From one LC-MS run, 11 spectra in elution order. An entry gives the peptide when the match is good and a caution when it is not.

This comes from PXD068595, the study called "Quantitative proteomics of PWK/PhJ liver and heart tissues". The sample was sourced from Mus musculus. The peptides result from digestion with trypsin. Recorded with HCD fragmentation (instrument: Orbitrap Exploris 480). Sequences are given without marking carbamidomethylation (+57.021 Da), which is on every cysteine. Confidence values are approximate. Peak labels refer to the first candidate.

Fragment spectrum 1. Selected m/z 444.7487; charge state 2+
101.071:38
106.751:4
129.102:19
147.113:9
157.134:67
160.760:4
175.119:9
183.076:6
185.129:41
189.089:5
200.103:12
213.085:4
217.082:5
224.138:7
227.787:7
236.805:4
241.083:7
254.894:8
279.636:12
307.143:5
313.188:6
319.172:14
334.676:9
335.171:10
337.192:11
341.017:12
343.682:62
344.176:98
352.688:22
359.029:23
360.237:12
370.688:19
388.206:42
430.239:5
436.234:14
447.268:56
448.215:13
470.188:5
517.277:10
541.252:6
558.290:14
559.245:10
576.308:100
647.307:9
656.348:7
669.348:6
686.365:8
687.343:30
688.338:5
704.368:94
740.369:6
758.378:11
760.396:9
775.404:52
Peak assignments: 147.113: y(1) +K; 360.237: y(3) +GR; 447.268: y(4) +S; 224.138: y(4)++; 576.308: y(5) +E; 704.368: y(6) +Q; 352.688: y(6)++; 775.404: y(7) +A; 388.206: y(7)++; 185.129: b(2) +LA; 313.188: b(3) +Q; 129.102: y(1)-H2O; 430.239: y(4)-NH3; 686.365: y(6)-H2O; 687.343: y(6)-NH3; 343.682: y(6)-H2O++; 344.176: y(6)-NH3++; 758.378: y(7)-NH3; 157.134: a(2); 436.234: prec-NH3++; 189.089: int. ES-CO; 200.103: int. AQ; 217.082: int. ES; 101.071: imm(Q)
Candidate: LAQESGRK - almost certain
PTMs: none | Calculated monoisotopic mass: 887.4825 Da | Source protein: Isocitrate dehydrogenase [NAD] subunit gamma 1, mitochondrial (Idh3g, P70404) | Location: 207-214 | Order not fixed by the main ion series: G6-R7

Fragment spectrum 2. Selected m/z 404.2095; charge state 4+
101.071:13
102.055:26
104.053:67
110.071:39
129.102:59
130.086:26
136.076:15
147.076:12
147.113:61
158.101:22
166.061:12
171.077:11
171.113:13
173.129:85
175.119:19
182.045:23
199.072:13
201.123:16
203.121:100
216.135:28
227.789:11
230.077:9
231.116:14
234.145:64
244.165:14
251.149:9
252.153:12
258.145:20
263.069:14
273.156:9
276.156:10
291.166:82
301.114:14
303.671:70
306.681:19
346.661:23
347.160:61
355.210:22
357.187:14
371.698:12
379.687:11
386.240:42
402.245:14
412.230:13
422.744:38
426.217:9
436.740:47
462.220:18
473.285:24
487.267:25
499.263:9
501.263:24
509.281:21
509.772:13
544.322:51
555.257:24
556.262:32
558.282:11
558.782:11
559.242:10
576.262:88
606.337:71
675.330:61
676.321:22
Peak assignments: 147.113: y(1) +K; 499.263: y(4) +TNH; 357.187: b(3) +RAE; 306.681: b(5)++ +VR; 355.210: b(6)++ +P; 436.740: b(7)++ +Y; 501.263: b(8)++ +E; 558.282: b(9)++ +N; 129.102: y(1)-H2O; 130.086: y(1)-NH3; 102.055: imm(E); 110.071: imm(H); 136.076: imm(Y); 558.782: b(9)++ 13C
Candidate: RAEVRPYENTNHK - almost certain
PTMs: none | Calculated monoisotopic mass: 1612.8070 Da | Source protein: Palmdelphin (Palmd, Q9JHU2) | Location: 485-497 | Order not fixed by the main ion series: R1-E3, V4-R5, T10-H12

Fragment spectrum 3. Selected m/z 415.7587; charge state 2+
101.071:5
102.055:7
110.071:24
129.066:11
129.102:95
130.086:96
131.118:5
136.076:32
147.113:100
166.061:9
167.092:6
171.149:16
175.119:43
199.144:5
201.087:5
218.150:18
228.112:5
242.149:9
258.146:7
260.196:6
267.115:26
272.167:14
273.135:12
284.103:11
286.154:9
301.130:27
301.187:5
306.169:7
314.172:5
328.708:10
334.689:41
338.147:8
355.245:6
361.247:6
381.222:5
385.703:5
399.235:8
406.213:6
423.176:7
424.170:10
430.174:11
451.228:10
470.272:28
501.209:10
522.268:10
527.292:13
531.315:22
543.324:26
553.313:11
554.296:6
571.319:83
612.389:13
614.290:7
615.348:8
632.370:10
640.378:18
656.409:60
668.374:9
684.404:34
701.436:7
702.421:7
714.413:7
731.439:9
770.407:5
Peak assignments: 147.113: y(1) +K; 260.196: y(2) +I; 361.247: y(3) +T; 632.370: y(5) +RD; 731.439: y(6) +V; 199.144: b(2) +VV; 355.245: b(3) +R; 470.272: b(4) +D; 571.319: b(5) +T; 684.404: b(6) +I; 129.102: y(1)-H2O; 130.086: y(1)-NH3; 615.348: y(5)-NH3; 714.413: y(6)-NH3; 553.313: b(5)-H2O; 554.296: b(5)-NH3; 171.149: a(2); 543.324: a(5); 656.409: a(6)
Candidate: VVRDTIK - almost certain
PTMs: none | Calculated monoisotopic mass: 829.5022 Da | Source protein: S-adenosylmethionine synthase isoform type-1 (Mat1a, Q91X83) | Location: 83-89 | Order not fixed by the main ion series: none
Likely interfering peptide: YHEALAK, 2+, precursor 416.22. Ions: 218.150: y(2); 301.130: b(2); 430.174: b(3); 501.209: b(4); 531.315: y(5); 614.290: b(5); 668.374: y(6)

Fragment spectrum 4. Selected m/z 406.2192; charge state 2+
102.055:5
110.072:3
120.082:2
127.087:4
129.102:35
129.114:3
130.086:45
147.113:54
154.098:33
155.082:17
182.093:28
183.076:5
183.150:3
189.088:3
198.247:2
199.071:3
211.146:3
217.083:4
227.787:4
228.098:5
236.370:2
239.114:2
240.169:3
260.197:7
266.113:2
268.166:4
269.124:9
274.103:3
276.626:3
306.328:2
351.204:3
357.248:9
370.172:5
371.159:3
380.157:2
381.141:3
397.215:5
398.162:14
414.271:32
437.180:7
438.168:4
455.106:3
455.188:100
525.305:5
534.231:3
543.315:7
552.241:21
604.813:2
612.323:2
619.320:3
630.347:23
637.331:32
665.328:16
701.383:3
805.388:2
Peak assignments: 147.113: y(1) +K; 260.197: y(2) +L; 357.248: y(3) +P; 455.188: b(4); 552.241: b(5) +P; 665.328: b(6) +L; 129.102: y(1)-H2O; 130.086: y(1)-NH3; 437.180: b(4)-H2O; 534.231: b(5)-H2O; 102.055: a(1); 637.331: a(6); 397.215: prec-H2O++
Candidate: ENNPPLK - about even

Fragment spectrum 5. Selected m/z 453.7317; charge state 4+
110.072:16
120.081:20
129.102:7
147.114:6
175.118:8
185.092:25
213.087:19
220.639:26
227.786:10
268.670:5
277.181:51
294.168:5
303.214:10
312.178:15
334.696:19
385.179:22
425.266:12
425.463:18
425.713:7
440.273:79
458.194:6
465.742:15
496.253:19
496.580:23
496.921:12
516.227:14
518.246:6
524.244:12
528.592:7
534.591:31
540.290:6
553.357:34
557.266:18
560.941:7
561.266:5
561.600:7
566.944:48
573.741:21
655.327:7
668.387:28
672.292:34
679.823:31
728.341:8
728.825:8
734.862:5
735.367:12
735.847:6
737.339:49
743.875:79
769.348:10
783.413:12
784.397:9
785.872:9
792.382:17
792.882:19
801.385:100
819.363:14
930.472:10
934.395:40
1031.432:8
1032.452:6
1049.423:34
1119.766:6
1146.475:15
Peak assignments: 147.114: y(1) +K; 303.214: y(2) +R; 440.273: y(3) +H; 220.639: y(3)++; 553.357: y(4) +I; 277.181: y(4)++; 668.387: y(5) +D; 334.696: y(5)++; 783.413: y(6) +D; 930.472: y(7) +F; 465.742: y(7)++; 743.875: y(12)++; 496.253: y(12)+++; 801.385: y(13)++ +D; 534.591: y(13)+++; 566.944: y(14)+++ +P; 425.463: y(14)++++; 129.102: y(1)-H2O; 268.670: y(4)-NH3++; 734.862: y(12)-H2O++; 735.367: y(12)-NH3++; 792.382: y(13)-H2O++; 792.882: y(13)-NH3++; 185.092: int. PD-CO; 213.087: int. PD; 294.168: int. HR; 110.072: imm(H); 120.081: imm(F); 425.713: y(14)++++ 13C
Candidate: IPDGERVDFDDIHRK - almost certain
PTMs: none | Calculated monoisotopic mass: 1810.8962 Da | Source protein: Troponin T, cardiac muscle (Tnnt2, P50752) | Location: 92-106 | Order not fixed by the main ion series: G4-D8

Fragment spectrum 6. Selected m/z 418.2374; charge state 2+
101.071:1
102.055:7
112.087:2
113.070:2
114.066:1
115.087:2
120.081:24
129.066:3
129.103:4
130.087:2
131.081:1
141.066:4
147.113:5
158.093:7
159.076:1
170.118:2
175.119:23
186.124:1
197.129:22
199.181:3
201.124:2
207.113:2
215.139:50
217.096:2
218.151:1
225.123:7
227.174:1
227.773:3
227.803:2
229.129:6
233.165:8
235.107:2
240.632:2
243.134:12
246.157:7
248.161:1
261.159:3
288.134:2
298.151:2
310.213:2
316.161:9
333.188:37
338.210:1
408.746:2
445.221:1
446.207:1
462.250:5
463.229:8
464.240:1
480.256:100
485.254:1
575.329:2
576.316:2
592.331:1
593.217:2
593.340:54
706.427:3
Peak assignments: 175.119: y(1) +R; 246.157: y(2) +A; 333.188: y(3) +S; 480.256: y(4) +F; 240.632: y(4)++; 593.340: y(5) +I; 706.427: y(6) +L; 243.134: b(2) +EL; 158.093: y(1)-NH3; 229.129: y(2)-NH3; 316.161: y(3)-NH3; 462.250: y(4)-H2O; 463.229: y(4)-NH3; 575.329: y(5)-H2O; 576.316: y(5)-NH3; 225.123: b(2)-H2O; 338.210: b(3)-H2O; 102.055: a(1); 215.139: a(2); 131.081: int. SA-CO; 141.066: int. SA-H2O; 159.076: int. SA; 199.181: int. LI-CO; 207.113: int. FS-CO; 217.096: int. FS-H2O; 227.174: int. LI; 233.165: int. IF-CO; 235.107: int. FS; 261.159: int. IF; 112.087: imm(R-NH3); 120.081: imm(F)
Candidate: ELIFSAR - almost certain
PTMs: none | Calculated monoisotopic mass: 834.4600 Da | Source protein: Methylglutaconyl-CoA hydratase, mitochondrial (Auh, Q9JLZ3) | Location: 210-216 | Order not fixed by the main ion series: none

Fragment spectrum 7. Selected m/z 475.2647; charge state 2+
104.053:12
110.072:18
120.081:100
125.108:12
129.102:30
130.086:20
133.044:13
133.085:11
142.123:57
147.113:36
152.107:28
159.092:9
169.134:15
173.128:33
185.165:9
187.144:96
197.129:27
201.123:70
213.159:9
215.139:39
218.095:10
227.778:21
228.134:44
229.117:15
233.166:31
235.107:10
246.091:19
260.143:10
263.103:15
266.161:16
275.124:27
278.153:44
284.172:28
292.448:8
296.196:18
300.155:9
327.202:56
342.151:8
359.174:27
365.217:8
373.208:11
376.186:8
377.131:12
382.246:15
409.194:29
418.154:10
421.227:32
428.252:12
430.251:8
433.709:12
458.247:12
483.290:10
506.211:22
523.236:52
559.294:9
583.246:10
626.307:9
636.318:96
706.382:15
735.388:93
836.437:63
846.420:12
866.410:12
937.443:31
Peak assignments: 147.113: y(1) +K; 278.153: y(2) +M; 409.194: y(3) +M; 523.236: y(4) +N; 636.318: y(5) +L; 735.388: y(6) +V; 836.437: y(7) +T; 215.139: b(2) +LT; 129.102: y(1)-H2O; 130.086: y(1)-NH3; 260.143: y(2)-H2O; 506.211: y(4)-NH3; 197.129: b(2)-H2O; 296.196: b(3)-H2O; 187.144: a(2); 327.202: int. VLN; 359.174: int. LNM; 377.131: int. NMM; 428.252: int. TVLN; 104.053: imm(M)
Candidate: LTVLNMMK - almost certain
PTMs: none | Calculated monoisotopic mass: 948.5136 Da | Source protein: Titin (Ttn, A2ASS6) | Location: 2595-2602 | Order not fixed by the main ion series: none

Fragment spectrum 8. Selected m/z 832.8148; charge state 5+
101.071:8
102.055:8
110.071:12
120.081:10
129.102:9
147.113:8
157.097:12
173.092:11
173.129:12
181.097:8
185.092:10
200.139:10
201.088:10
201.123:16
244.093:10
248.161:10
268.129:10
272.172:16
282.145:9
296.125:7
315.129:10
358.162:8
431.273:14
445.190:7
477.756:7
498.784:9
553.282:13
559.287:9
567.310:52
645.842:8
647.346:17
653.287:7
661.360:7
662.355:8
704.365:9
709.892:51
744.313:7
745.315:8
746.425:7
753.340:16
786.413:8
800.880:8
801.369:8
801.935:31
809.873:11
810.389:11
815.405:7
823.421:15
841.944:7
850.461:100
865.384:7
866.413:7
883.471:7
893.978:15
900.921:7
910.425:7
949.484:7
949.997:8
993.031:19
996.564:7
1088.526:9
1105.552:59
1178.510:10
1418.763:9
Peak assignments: 147.113: y(1) +K; 431.273: y(4) +AGR; 647.346: y(6) +TD; 746.425: y(7) +V; 883.471: y(8) +H; 996.564: y(9) +L; 498.784: y(9)++; 661.360: y(12)++ +PLD; 1418.763: y(13) +P; 709.892: y(13)++; 801.935: y(15)++ +PS; 850.461: y(16)++ +P; 567.310: y(16)+++; 893.978: y(17)++ +S; 993.031: y(19)++ +PT; 662.355: y(19)+++; 201.088: b(2) +AE; 315.129: b(3) +N; 865.384: b(9); 1178.510: b(12) +PSE; 753.340: b(15)++ +PTE; 809.873: b(16)++ +I; 866.413: b(17)++ +L; 129.102: y(1)-H2O; 841.944: y(16)-NH3++; 653.287: b(7)-H2O; 744.313: b(15)-H2O++; 801.369: b(16)-NH3++; 900.921: b(18)-H2O++; 173.092: a(2); 157.097: int. GV; 173.129: int. LS-CO; 185.092: int. PS; 201.123: int. LS; 244.093: int. EN; 282.145: int. SPP; 358.162: int. IED; 445.190: int. SIED; 102.055: imm(E); 110.071: imm(H)
Candidate: AENEAGVGHPSEPTEILSIEDPTSPPSPPLDLHVTDAGRK - highly likely
PTMs: none | Calculated monoisotopic mass: 4159.0346 Da | Source protein: Titin (Ttn, A2ASS6) | Location: 16049-16088 | Order not fixed by the main ion series: A1-E2, E4-H9, P10-E12, P13-E15, S18-D21, P22-T23, P26-S27, P29-D31, T35-D36, A37-R39

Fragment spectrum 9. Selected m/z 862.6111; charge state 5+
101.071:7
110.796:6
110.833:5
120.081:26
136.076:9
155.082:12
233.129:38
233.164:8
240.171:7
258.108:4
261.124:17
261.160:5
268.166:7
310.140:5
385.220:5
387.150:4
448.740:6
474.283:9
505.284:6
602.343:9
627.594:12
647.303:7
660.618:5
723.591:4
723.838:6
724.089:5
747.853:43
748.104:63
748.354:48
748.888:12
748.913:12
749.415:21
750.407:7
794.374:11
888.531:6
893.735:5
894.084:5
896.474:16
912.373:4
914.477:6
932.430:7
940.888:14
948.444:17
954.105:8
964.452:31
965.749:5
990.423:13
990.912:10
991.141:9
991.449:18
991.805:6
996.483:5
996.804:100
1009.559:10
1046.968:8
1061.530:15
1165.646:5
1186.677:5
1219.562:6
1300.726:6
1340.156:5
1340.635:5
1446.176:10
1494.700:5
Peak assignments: 474.283: y(4); 602.343: y(5) +Q; 749.415: y(6) +F; 896.474: y(7) +F; 448.740: y(7)++; 1009.559: y(8) +L; 505.284: y(8)++; 1165.646: y(10) +GV; 1219.562: y(20)++; 1446.176: y(25)++; 964.452: y(25)+++; 1494.700: y(26)++ +P; 996.804: y(26)+++; 261.160: b(2) +LF; 647.303: b(5) +QEE; 794.374: b(6) +F; 948.444: b(8) +PG; 1061.530: b(9) +I; 233.164: a(2); 155.082: int. PG; 233.129: int. PY-CO; 258.108: int. QE; 261.124: int. PY; 268.166: int. PGI; 310.140: int. PPD; 387.150: int. QEE; 101.071: imm(Q); 120.081: imm(F); 136.076: imm(Y)
Candidate: LFQEEFPGIPYPPDAAVECHRGECQSEGVLFFQGNRK - highly likely
PTMs: only the fixed ones | Calculated monoisotopic mass: 4308.0157 Da | Order not fixed by the main ion series: L1-F2, Q3-E5, P7-G8, P10-Y11, P13-V17, E18-E27, G28-V29, G34-K37

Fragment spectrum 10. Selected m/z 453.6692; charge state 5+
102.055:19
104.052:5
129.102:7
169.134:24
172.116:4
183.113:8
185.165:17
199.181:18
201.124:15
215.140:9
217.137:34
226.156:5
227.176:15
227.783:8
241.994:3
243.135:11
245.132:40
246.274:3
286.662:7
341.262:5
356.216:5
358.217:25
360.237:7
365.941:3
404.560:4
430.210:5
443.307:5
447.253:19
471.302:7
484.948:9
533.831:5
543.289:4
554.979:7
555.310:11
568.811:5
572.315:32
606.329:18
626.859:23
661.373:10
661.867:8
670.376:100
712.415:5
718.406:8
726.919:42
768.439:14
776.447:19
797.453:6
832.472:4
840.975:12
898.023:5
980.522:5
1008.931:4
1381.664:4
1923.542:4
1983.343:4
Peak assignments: 360.237: y(3) +RGK; 572.315: y(5) +PD; 286.662: y(5)++; 533.831: y(9)++; 356.216: y(9)+++; 626.859: y(11)++ +GE; 670.376: y(12)++ +S; 447.253: y(12)+++; 726.919: y(13)++ +I; 484.948: y(13)+++; 776.447: y(14)++ +V; 840.975: y(15)++ +E; 245.132: b(2) +LM; 358.217: b(3) +L; 471.302: b(4) +L; 129.102: y(1)-H2O; 661.373: y(12)-H2O++; 661.867: y(12)-NH3++; 718.406: y(13)-NH3++; 217.137: a(2); 443.307: a(4); 183.113: int. IS-H2O; 199.181: int. LL-CO; 201.124: int. IS; 215.140: int. LE-CO; 226.156: int. PK; 227.176: int. LL; 243.135: int. LE; 102.055: imm(E); 104.052: imm(M)
Candidate: LMLLLEVISGERLPKPDRGK - almost certain
PTMs: none | Calculated monoisotopic mass: 2263.3086 Da | Source protein: Alpha-actinin-2 (Actn2, Q9JI91) | Location: 72-91 | Order not fixed by the main ion series: L1-M2, G10-E11, R12-K15, P16-D17, R18-K20

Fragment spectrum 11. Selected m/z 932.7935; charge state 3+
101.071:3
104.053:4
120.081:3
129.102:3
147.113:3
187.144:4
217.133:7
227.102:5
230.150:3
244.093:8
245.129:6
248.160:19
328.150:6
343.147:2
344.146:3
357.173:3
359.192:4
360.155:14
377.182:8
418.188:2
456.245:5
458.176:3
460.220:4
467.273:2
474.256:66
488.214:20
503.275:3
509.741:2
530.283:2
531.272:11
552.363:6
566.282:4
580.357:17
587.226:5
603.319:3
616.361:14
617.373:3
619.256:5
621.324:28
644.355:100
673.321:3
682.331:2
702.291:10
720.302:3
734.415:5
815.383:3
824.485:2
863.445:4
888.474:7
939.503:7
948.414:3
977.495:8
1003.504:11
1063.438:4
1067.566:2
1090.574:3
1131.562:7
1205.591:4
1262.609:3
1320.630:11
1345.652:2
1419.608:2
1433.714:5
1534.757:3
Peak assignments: 147.113: y(1) +K; 248.160: y(2) +T; 474.256: y(4) +PE; 621.324: y(5) +F; 734.415: y(6) +I; 863.445: y(7) +E; 977.495: y(8) +N; 1090.574: y(9) +L; 1205.591: y(10) +D; 1320.630: y(11) +D; 1433.714: y(12) +I; 1534.757: y(13) +T; 418.188: b(3) +M[Oxidation]RN; 531.272: b(4) +I; 644.355: b(5) +I; 888.474: b(7) +PF; 1003.504: b(8) +D; 1131.562: b(9) +Q; 566.282: b(9)++; 1262.609: b(10) +M; 682.331: b(11)++ +T; 129.102: y(1)-H2O; 230.150: y(2)-H2O; 359.192: y(3)-H2O; 456.245: y(4)-H2O; 603.319: y(5)-H2O; 467.273: b(4)-CH4SO; 580.357: b(5)-CH4SO; 939.503: b(8)-CH4SO; 1067.566: b(9)-CH4SO; 1345.652: b(11)-H2O; 673.321: b(11)-H2O++; 503.275: a(4); 616.361: a(5); 217.133: int. PF-CO; 227.102: int. PE; 244.093: int. DQ; 245.129: int. PF; 328.150: int. PET; 344.146: int. IDD; 360.155: int. PFD; 488.214: int. PFDQ; 619.256: int. PFDQM; 720.302: int. PFDQMT; 101.071: imm(Q); 104.053: imm(M); 120.081: imm(F)
Candidate: M[Oxidation]RNIIPFDQMTIDDLNEIFPETK - almost certain
PTMs: oxidation on M1 | Calculated monoisotopic mass: 2795.3510 Da | Source protein: ATP synthase peripheral stalk subunit d, mitochondrial (Atp5pd, Q9DCX2) | Location: 122-144 | Order not fixed by the main ion series: M1-N3, P6-F7, P20-E21